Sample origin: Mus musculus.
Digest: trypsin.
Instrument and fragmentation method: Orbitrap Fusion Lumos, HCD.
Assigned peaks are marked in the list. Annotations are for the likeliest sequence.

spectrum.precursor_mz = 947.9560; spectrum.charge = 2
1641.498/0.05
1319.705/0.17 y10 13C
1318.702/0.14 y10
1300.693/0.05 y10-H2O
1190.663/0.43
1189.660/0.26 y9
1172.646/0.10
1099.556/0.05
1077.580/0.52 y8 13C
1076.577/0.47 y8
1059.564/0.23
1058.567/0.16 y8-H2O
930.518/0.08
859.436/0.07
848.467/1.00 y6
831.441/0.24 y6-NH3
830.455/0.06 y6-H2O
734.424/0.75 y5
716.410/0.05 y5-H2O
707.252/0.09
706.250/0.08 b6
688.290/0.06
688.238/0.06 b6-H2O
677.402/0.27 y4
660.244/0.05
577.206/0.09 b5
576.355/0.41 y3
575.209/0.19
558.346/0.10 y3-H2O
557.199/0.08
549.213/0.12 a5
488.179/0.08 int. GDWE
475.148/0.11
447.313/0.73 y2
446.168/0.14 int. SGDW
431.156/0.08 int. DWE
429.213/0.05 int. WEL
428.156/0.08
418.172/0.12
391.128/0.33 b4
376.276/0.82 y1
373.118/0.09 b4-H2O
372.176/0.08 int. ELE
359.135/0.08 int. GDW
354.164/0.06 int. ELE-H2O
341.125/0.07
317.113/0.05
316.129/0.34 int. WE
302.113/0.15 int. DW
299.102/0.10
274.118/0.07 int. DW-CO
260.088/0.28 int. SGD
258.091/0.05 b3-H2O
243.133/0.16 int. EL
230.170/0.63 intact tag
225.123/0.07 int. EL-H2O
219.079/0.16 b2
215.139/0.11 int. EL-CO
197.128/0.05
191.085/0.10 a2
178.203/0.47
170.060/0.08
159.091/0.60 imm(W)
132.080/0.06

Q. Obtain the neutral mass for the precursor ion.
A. The calculation (m/z − 1.00728) × 2 returns 1893.897 Da.

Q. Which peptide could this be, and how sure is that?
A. MSGDWELEVNGTEAK(+229.16) 99%

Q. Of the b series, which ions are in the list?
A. b2, b4, b5 and b6.